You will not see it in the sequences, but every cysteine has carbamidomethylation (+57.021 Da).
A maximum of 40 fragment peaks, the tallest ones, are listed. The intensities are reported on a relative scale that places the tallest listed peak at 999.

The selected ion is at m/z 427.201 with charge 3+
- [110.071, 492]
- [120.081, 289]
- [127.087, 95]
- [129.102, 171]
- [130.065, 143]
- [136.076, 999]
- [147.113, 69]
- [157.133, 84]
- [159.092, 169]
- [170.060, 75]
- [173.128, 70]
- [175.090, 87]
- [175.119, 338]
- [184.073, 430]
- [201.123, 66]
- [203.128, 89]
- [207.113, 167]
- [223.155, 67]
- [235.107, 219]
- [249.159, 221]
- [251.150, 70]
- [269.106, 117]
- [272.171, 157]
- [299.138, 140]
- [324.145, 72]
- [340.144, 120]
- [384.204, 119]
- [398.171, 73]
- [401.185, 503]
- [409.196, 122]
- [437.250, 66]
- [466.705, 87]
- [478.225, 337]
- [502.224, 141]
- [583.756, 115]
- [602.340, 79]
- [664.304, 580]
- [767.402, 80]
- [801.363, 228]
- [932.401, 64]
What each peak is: 175.119 y1, 478.225 y4, 664.304 y5, 801.363 y6, 401.185 y6++, 932.401 y7, 466.705 y7++, 502.224 y8++, 583.756 y9++, 324.145 y5-NH3++, 249.159 a2, 207.113 internal YA-CO, 235.107 internal YA, 269.106 internal MH, 340.144 internal AMH, 110.071 immonium H, 136.076 immonium Y, 159.092 immonium W
Matches:
- IYAMHWSTDR 99%
Modified residues: none
Formula: C57H82N16O16S
Matched intensity: 65%
Protein: G-protein beta subunit (A0A0F7SIC4)
Order taken from the database: S7-D9

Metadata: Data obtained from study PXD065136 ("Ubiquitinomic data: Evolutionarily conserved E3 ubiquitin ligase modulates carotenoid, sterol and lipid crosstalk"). This one is from Phaffia rhodozyma. Recorded for this sample: strain: CBS 6938; material: cells; time: 12 h culture; extract: K-ε-GG ubiquitin remnant peptide enrichment. The proteins were cleaved with trypsin. Acquisition details: instrument Q Exactive HF-X, fragmentation HCD.